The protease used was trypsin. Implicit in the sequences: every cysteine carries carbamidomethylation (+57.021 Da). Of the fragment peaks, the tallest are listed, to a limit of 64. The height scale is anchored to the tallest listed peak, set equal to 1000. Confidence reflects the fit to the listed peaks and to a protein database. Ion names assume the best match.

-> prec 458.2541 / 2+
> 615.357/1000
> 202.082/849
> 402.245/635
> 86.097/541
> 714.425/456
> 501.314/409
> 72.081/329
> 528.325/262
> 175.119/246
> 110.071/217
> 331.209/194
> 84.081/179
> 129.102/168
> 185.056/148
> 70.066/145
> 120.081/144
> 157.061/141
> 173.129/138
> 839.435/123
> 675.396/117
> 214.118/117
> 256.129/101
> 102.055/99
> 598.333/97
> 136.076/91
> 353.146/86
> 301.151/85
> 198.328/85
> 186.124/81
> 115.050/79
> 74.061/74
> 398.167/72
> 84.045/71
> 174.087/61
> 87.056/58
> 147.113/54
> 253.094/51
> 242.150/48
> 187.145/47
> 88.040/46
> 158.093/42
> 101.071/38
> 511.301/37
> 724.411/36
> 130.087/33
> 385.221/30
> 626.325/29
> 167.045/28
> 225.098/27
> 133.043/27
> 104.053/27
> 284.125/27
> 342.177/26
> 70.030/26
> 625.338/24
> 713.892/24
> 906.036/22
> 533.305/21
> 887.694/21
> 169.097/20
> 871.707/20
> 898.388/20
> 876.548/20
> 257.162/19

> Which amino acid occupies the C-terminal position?
K, lysine.

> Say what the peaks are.
ion	m/z
imm(P)	70.07
imm(V)	72.08
imm(T)	74.06
imm(K-NH3)	84.08
imm(N)	87.06
y1-H2O	129.10
y1-NH3	130.09
y1	147.11
a2	186.12
b2	214.12
b3-NH3	284.13
b3	301.15
b4-NH3	398.17
y4	501.31
y5-NH3	598.33
y5	615.36

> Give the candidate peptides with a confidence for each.
VNSNPRTK, probable

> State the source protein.
RICTOR_N domain-containing protein (A0A3Q0KC18), residues 178 to 185; it is shared, with other genes numbering 1.